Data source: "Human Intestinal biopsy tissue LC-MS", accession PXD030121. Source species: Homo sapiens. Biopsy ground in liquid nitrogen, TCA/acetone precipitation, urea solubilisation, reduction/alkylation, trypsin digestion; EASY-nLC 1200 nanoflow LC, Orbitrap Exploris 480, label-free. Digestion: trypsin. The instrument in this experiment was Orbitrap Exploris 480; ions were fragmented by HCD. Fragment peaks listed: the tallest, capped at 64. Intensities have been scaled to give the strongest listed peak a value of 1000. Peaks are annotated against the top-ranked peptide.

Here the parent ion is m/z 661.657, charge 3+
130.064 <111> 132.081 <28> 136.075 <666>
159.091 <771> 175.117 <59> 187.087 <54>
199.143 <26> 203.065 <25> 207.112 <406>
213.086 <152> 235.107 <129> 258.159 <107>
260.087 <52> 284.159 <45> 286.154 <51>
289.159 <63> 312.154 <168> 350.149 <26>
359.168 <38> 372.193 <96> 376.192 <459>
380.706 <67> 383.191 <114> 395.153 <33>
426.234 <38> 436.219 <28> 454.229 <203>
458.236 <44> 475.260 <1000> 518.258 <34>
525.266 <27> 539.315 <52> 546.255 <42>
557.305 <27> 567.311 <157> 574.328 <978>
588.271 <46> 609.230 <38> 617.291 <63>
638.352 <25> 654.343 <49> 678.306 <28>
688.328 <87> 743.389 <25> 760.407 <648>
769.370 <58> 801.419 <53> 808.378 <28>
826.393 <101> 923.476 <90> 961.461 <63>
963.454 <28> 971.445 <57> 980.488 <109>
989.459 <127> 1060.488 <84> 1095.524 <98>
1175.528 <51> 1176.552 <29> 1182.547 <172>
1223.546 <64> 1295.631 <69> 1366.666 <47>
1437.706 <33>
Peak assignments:
175.117: y1 +R
289.159: y2 +N
376.192: y3 +S
475.260: y4 +V
574.328: y5 +V
760.407: y6 +W
380.706: y6++
923.476: y7 +Y
980.488: y8 +G
1095.524: y9 +D
1182.547: y10 +S
1295.631: y11 +L
1366.666: y12 +A
1437.706: y13 +A
235.107: b2 +AY
546.255: b5 +PDV
617.291: b6 +A
688.328: b7 +A
801.419: b8 +L
1060.488: b11 +SDG
1223.546: b12 +Y
359.168: y3-NH3
458.236: y4-NH3
557.305: y5-NH3
372.193: y6-NH3++
207.112: a2
518.258: a5
199.143: int VV
203.065: int SD
213.086: int PD
258.159: int WV-CO
260.087: int SDG
286.154: int WV
312.154: int PDV
350.149: int YW
383.191: int PDVA
454.229: int PDVAA
567.311: int PDVAAL
136.075: imm. Y
159.091: imm. W
Candidates, best first:
* AYPDVAALSDGYWVVSNR 0.99
PTMs: none
Chemical formula: C90H131N23O28
Calculated monoisotopic mass: 1981.9534 Da
Bond coverage: 14 of 17
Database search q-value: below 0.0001
Protein: Tripeptidyl-peptidase 1 (TPP1, O14773)
Protein positions: 448-465
Organism: Homo sapiens
Measured neutral mass: 1981.949 Da
Order taken from the database: A1-Y2, P3-V5